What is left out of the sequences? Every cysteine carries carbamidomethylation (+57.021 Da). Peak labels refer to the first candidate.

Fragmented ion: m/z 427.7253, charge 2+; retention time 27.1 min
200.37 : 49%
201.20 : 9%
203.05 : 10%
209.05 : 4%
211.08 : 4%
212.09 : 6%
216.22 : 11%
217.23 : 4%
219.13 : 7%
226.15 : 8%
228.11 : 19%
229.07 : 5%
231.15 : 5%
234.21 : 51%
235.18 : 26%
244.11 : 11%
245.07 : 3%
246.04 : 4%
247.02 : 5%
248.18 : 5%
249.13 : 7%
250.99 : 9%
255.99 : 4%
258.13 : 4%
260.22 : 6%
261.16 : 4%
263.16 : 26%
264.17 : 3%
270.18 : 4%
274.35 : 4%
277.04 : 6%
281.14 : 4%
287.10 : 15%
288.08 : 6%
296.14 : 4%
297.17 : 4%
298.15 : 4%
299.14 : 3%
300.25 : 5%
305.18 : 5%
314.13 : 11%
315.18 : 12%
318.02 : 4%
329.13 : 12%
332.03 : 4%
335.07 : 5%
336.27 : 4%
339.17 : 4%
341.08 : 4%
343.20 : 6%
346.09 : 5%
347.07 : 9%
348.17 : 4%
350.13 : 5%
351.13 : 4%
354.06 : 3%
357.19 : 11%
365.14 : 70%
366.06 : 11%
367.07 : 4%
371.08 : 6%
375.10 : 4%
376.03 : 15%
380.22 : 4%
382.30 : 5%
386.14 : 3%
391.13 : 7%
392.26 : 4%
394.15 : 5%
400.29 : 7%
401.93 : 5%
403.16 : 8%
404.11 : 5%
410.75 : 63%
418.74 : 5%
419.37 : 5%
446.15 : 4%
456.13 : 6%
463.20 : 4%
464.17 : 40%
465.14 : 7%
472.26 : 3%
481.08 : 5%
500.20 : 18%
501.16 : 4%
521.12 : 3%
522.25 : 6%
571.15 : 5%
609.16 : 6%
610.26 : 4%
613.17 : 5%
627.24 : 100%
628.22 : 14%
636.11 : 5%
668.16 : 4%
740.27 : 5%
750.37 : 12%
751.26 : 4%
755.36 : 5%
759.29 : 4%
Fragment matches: 627.24: y5 | 365.14: y3 | 234.21: y2 | 464.17: y4 | 228.11: b2 | 628.22: y5+i | 314.13: y5^2 | 366.06: y3+i | 347.07: y3-18 | 391.13: b3 | 465.14: y4+i | 446.15: y4-18 | 211.08: b2-17 | 472.26: b4-18
Top hit: NIYVMSK (high, 99%)
Mods: none
Mass error: -0.9 ppm
Bond coverage: 4 of 6
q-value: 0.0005
From protein: Glutamine synthetase (glnA, P12425)
Residues: 371-377
Measured neutral mass: 853.436 Da
Residues whose order the peaks leave open: N1-I2, S6-K7

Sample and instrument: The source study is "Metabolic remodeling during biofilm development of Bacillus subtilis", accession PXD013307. This one is from Bacillus subtilis subsp. subtilis NCIB 3610 = ATCC 6051 = DSM 10. Cell pellets lysed in 6 M guanidine HCl with heating, methanol precipitation, reduction/alkylation (TCEP/CAA) in urea, overnight trypsin digestion, Strata-X desalting; peptides analysed by nanoLC-MS/MS on Orbitrap instruments. Conditions of this sample: strain: NCIB 3610; material: pellicle biofilm cells; time: 32 h. Protease used: trypsin. Note that fragmentation was by HCD. The fragment scans are low resolution (about ±0.5 m/z).